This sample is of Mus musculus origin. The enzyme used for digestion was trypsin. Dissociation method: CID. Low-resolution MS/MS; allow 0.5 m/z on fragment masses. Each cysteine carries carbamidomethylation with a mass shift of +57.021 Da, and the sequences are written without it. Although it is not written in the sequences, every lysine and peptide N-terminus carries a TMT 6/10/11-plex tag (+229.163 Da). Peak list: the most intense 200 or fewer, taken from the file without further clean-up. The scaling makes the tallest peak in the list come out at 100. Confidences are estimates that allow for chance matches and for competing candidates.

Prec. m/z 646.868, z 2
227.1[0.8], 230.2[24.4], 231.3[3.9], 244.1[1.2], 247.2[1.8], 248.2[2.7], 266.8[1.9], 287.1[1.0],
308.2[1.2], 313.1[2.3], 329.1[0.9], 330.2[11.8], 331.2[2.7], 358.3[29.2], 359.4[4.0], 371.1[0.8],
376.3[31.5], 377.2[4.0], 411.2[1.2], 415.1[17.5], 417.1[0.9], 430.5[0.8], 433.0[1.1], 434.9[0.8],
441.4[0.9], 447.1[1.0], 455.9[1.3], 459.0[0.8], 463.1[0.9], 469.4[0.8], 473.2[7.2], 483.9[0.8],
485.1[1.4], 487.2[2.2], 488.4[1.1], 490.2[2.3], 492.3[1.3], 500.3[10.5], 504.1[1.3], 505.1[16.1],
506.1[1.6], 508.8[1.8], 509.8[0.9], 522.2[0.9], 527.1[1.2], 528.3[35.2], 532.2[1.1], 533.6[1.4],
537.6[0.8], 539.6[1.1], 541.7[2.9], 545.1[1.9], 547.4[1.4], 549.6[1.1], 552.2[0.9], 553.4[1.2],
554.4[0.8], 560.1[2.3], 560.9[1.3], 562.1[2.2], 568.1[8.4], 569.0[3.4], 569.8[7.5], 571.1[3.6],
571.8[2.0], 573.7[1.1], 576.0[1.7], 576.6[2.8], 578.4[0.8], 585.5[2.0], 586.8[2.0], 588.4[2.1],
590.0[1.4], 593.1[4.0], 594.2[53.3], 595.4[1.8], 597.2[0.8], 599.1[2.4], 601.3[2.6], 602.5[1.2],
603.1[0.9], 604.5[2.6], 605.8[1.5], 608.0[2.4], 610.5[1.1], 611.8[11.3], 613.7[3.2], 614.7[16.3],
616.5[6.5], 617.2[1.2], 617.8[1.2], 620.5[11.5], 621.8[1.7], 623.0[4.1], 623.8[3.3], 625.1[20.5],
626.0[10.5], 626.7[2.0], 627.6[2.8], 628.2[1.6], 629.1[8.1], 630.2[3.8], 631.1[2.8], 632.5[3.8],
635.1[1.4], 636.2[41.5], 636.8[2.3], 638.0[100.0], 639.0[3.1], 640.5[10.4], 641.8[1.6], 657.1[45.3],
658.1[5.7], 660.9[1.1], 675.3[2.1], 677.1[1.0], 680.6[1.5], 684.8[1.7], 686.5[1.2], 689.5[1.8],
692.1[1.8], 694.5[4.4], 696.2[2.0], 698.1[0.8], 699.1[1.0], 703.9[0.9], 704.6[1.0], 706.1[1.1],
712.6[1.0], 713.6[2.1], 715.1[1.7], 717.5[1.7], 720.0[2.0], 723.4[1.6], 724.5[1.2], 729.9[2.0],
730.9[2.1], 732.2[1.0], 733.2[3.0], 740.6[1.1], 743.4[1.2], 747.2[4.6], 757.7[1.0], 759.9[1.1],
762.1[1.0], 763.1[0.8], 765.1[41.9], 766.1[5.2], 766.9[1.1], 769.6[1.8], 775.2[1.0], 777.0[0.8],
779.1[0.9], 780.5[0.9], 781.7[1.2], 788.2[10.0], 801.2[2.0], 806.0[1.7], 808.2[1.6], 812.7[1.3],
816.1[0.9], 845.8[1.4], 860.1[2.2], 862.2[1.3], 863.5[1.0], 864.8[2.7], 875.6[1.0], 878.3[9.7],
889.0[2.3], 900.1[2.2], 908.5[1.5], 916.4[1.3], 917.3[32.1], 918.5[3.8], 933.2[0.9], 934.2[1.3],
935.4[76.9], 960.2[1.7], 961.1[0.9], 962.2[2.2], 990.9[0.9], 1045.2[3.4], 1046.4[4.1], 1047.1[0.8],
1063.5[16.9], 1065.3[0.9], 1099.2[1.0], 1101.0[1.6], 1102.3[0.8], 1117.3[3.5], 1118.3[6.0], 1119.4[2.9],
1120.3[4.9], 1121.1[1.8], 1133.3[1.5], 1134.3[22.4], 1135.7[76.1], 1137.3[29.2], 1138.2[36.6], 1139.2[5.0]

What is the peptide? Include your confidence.
1. QGIEMEK, 99%

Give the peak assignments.
a1 at 330.2, b1 or y1-H2O at 358.3, y1 at 376.3, y1 13C at 377.2, b2 at 415.1, y2-H2O at 487.2, a3 at 500.3, y2 at 505.1, y2 13C at 506.1, b3 at 528.3, y3 at 636.2, p-H2O^2 at 638.0, b4 at 657.1, b4 13C at 658.1, y4-H2O at 747.2, y4 at 765.1, y4 13C at 766.1, b5 at 788.2, y5 at 878.3, b6 at 917.3, y6 at 935.4

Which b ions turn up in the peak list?
b2, b3, b4, b5 and b6.

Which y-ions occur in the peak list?
y1, y2, y3, y4, y5 and y6.

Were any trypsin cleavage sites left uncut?
No missed sites.